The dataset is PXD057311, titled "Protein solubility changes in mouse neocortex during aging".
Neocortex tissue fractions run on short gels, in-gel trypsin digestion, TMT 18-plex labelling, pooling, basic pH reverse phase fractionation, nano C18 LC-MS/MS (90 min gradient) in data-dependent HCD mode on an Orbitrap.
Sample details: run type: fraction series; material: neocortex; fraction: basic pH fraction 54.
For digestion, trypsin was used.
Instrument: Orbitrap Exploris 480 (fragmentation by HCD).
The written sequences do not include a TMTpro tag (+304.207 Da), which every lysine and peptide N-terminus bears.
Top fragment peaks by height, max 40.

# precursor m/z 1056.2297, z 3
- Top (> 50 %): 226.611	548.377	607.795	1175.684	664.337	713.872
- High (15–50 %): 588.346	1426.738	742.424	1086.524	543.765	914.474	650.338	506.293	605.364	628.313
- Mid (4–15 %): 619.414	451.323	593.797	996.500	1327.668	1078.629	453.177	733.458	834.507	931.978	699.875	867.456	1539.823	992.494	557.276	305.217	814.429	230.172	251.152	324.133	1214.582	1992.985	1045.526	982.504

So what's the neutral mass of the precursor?
Neutral mass = 3 × (m/z − 1.00728) = 3165.667 Da.

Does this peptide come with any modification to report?
No modifications to list.

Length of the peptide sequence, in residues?
Residues: 24.

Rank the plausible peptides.
* NSVHGDGDQLVIHGEEPPFTNAPK: 0.99

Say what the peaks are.
451.323 → y1
548.377 → y2
619.414 → y3
733.458 → y4
834.507 → y5
1078.629 → y7
1175.684 → y8
588.346 → y8^2
814.429 → y12^2
506.293 → b2
605.364 → b3
742.424 → b4
914.474 → b6
1086.524 → b8
543.765 → b8^2
1214.582 → b9
607.795 → b9^2
1327.668 → b10
664.337 → b10^2
1426.738 → b11
713.872 → b11^2
1539.823 → b12
867.456 → b14^2
931.978 → b15^2
996.500 → b16^2
251.152 → int(IH)
324.133 → int(HGE)
453.177 → int(HGEE)
557.276 → int(PPFTN)
628.313 → int(PPFTNA)
305.217 → whole tag

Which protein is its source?
Tissue factor (F3, P20352), residues 108 to 131.

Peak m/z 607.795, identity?
m/z 607.795 is labelled b9^2, which refers to the first 9 residues (NSVHGDGDQ), charge 2+.